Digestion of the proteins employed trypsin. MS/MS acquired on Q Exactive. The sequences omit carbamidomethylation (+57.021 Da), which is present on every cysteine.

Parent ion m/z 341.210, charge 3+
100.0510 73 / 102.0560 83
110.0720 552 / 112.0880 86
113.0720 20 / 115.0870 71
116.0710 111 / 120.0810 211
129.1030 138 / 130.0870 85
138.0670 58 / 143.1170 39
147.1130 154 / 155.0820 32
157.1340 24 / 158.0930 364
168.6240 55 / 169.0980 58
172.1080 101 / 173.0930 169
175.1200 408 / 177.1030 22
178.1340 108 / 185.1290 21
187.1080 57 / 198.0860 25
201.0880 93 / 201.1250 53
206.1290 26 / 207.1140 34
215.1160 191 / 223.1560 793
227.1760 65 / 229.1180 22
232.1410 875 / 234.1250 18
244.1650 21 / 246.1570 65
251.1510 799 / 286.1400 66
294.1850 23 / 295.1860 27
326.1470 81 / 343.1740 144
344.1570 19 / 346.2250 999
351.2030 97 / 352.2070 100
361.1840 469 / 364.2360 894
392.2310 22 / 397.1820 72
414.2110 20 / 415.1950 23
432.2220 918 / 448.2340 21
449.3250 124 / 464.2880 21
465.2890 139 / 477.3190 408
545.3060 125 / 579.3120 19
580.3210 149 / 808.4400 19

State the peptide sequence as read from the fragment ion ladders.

The neutral mass of the precursor (m/z 341.210, 3+) is 1020.608 Da.

y ladder (C-terminus first), start = water + proton (19.018):
y1 175.1200: +156.1022 = R
y2 232.1410: +57.0210 = G
y3 361.1840: +129.0430 = E
y4 432.2220: +71.0380 = A
y5 545.3060: +113.0840 = L/I
End of the y ladder to MH+: 476.31 = residues not identified by this step

Stepping through the b ions from the N-terminus, beginning from a proton (1.007):
b2 251.1510: +250.1437 = possibly H + L/I (order not shown)
b3 364.2360: +113.0850 = L/I
b4 477.3190: +113.0830 = L/I

From these steps alone: [gap 250.1437]LLLAEGR. Mass does not tell L from I, so L stands for either.

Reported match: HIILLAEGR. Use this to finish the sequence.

250.1437: HI, 250.143 by calculation
Calculated mass 1020.608 Da; observed 1020.608 Da.

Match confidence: high
Peak annotations: 102.0560 [immonium E]; 110.0720 [immonium H]; 112.0880 [immonium R-NH3]; 157.1340 [LA-CO internal]; 158.0930 [y1-NH3]; 173.0930 [AE-CO internal]; 175.1200 [y1]; 185.1290 [LA internal]; 201.0880 [AE internal]; 215.1160 [y2-NH3]; 223.1560 [a2]; 227.1760 [II internal]; 232.1410 [y2]; 251.1510 [b2]; 343.1740 [y3-H2O]; 344.1570 [y3-NH3]; 346.2250 [b3-H2O]; 361.1840 [y3]; 364.2360 [b3]; 414.2110 [y4-H2O]; 415.1950 [y4-NH3]; 432.2220 [y4]; 449.3250 [a4]; 477.3190 [b4]; 545.3060 [y5]